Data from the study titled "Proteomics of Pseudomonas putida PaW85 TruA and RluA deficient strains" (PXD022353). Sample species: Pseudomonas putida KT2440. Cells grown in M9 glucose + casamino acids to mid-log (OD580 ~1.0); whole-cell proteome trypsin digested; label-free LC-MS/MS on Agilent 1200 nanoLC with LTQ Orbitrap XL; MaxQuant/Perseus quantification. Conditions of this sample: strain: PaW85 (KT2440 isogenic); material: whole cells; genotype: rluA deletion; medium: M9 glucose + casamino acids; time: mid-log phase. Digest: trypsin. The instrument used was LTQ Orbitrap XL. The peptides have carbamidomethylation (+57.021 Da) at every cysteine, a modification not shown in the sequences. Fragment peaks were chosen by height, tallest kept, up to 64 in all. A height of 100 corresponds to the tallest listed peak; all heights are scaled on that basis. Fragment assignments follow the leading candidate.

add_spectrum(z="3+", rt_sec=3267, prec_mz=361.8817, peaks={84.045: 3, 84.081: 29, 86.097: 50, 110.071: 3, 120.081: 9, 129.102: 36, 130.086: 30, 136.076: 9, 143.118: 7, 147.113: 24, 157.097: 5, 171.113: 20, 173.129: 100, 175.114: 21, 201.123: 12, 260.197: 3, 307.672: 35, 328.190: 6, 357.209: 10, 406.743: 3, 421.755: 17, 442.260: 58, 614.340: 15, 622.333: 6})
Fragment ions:
y5 614.340
y5^2 307.672
y6^2 +V 357.209
y7^2 +V 406.743
y8^2 +A 442.260
b2 +SI 201.123
a2 173.129
internal AV-28 143.118
internal AV 171.113
imm(E-18) 84.045
imm(L/I) 86.097
ID: SIAVVPEGRR (confidence 0.90)
Mods: none
Molecular formula: C46H82N16O14
Theoretical neutral mass: 1082.6196 Da
Precursor error: +3.3 ppm
Bond coverage: 4 of 9
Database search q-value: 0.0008
Protein: High-affinity branched-chain amino acid transport ATP-binding protein (livF-I, Q88NR8)
Order not fixed by the main ion series: S1-I2, P6-R10